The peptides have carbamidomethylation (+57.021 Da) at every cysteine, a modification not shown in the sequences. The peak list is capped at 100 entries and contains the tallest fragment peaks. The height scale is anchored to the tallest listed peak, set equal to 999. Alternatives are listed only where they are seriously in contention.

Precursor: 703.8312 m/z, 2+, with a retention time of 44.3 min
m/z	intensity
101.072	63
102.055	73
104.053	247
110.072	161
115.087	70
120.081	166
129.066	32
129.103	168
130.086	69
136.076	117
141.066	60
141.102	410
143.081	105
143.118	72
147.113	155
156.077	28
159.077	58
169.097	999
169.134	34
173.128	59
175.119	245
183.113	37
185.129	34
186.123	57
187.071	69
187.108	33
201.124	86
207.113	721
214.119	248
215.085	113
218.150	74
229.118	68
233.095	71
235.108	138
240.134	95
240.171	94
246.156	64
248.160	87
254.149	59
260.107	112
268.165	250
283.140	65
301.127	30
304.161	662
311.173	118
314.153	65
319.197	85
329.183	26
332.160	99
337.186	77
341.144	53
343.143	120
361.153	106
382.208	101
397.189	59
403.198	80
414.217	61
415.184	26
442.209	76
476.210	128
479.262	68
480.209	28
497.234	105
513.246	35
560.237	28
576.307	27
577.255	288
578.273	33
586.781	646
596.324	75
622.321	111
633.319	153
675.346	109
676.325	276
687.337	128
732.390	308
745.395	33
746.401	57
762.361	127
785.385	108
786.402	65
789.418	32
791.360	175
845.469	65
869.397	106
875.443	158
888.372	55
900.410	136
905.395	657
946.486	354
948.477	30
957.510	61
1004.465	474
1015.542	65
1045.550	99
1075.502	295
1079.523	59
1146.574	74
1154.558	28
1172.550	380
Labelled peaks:
mz,ion
175.119,y1
304.161,y2
476.210,y4
577.255,y5
676.325,y6
791.360,y7
905.395,y8
1004.465,y9
1075.502,y10
1172.550,y11
586.781,y11^2
235.108,b2
332.160,b3
403.198,b4
560.237,y5-17
888.372,y8-17
578.273,y11-17^2
314.153,b3-18
207.113,a2
141.066,int. TG-18
141.102,int. PA-28
159.077,int. TG
169.097,int. PA
173.128,int. VT-28
183.113,int. VT-18
186.123,int. VN-28
201.124,int. VT
214.119,int. VN
268.165,int. PAV
382.208,int. PAVN
497.234,int. PAVND
102.055,immonium E
120.081,immonium F
Possible peptides:
1) SFPAVNDVTGDER - firm, 99%
Mods: none
Elemental formula: C59H91N17O23
Calculated mass: 1405.6474 Da
Precursor mass error: +0.3 ppm
Matched intensity: 58%
Bond coverage: 10 of 12
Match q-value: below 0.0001
Protein: TIGR04563 family protein (MXAN_4361, Q1D489)
Residues: 100-112
Measured neutral mass: 1405.648 Da
Order taken from the database: S1-F2, G10-D11

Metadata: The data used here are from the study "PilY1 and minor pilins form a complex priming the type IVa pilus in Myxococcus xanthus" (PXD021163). Species of origin: Myxococcus xanthus DK 1622. Sample conditions: strain: DK1622 derivative. Peptides were produced with trypsin as the protease. Measurements were performed with Q Exactive as the instrument.